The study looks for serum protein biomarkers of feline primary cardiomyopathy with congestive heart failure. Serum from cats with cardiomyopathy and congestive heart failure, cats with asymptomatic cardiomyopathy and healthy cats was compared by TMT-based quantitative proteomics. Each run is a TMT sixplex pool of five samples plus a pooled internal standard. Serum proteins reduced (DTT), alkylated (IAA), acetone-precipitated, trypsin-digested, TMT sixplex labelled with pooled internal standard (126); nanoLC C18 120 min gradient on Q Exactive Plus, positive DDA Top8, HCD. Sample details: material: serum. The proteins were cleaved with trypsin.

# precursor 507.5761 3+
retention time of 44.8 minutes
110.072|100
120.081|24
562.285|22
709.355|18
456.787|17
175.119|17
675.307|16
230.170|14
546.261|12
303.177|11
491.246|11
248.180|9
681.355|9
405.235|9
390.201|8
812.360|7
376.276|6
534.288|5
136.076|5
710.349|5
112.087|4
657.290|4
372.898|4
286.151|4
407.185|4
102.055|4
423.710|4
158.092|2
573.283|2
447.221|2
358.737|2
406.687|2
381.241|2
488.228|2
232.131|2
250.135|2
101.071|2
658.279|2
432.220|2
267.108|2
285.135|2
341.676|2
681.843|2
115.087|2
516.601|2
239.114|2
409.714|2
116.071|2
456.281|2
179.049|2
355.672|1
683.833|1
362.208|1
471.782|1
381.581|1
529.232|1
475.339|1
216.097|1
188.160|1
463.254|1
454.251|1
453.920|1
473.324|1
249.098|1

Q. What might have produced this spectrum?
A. [TMT6plex]-C[Carbamidomethyl]TAFHENEQR, probability 99%

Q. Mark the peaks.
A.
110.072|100 immonium H
120.081|24 immonium F
562.285|22 b3
709.355|18 b4
456.787|17 ?
175.119|17 y1
675.307|16 y5
230.170|14 whole tag
546.261|12 y4
303.177|11 y2
491.246|11 b2
248.180|9 ?
681.355|9 a4
405.235|9 ?
390.201|8 b1
812.360|7 y6
376.276|6 ?
534.288|5 a3
136.076|5 ?
710.349|5 ?
112.087|4 immonium R-NH3
657.290|4 y5-H2O
372.898|4 ?
286.151|4 y2-NH3
407.185|4 ?
102.055|4 immonium E
423.710|4 b5++
158.092|2 y1-NH3
573.283|2 ?
447.221|2 ?
358.737|2 ?
406.687|2 y6++
381.241|2 ?
488.228|2 b6++
232.131|2 ?
250.135|2 ?
101.071|2 immonium Q
658.279|2 y5-NH3
432.220|2 y3
267.108|2 int(HE)
285.135|2 int(FH)
341.676|2 ?
681.843|2 ?
115.087|2 ?
516.601|2 ?
239.114|2 int(HE-CO)
409.714|2 ?
116.071|2 ?
456.281|2 ?
179.049|2 ?
355.672|1 ?
683.833|1 ?
362.208|1 a1
471.782|1 ?
381.581|1 ?
529.232|1 y4-NH3
475.339|1 ?
216.097|1 ?
188.160|1 ?
463.254|1 a2
454.251|1 ?
453.920|1 ?
473.324|1 ?
249.098|1 int(HE-H2O)

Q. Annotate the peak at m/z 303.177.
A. m/z 303.177 is assigned as y2, that is, the last 2 residues (QR), charge 1+.